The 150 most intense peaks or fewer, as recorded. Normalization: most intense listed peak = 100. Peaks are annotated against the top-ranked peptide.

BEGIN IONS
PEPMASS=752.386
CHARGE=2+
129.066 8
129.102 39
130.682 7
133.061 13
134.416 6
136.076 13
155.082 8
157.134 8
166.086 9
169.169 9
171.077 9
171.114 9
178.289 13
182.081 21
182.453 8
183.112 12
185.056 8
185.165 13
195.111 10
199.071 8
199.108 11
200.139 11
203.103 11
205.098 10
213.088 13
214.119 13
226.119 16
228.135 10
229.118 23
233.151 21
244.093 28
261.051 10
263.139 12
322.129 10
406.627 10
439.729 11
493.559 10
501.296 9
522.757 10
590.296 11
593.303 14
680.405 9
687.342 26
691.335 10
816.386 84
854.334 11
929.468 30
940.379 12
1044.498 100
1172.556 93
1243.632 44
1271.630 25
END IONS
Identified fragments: 233.151 y2+ | 687.342 b6+ | 816.386 b7+ | 929.468 b8+ | 1044.498 b9+ | 522.757 b9++ | 1172.556 b10+ | 1271.630 b11+ | 1243.632 a11+ | 200.139 internal QV-CO | 228.135 internal QV | 229.118 internal LD | 244.093 internal NE
Putative peptide: TRVSNEELDQVIT (high, 99%)
Modified residues: none; Molecular formula: C62H106N18O25; Theoretical neutral mass: 1502.7577 Da; Explained intensity: 53%; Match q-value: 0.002; Protein: Proteasome subunit alpha type-5 (pas-5, Q95008); Residues: 234-246; Cleavage: one end was not made by the enzyme; Order taken from the database: T1-E6, I12-T13

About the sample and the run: Species: Caenorhabditis elegans. Conditions of this sample: strain: syp-4::ha(ie29); gfp::cosa-1(meIs8); genotype: HA-tagged SYP-4, GFP-tagged COSA-1; material: meiotic nuclei from germline; time: young adult (48 hours after L1); medium: peptone-enriched nematode growth medium with E. coli OP50; treatment: bait: anti-HA antibody (SYP-4::HA); extract: anti-HA immunoprecipitation, in-gel digestion. Digest: chymotrypsin.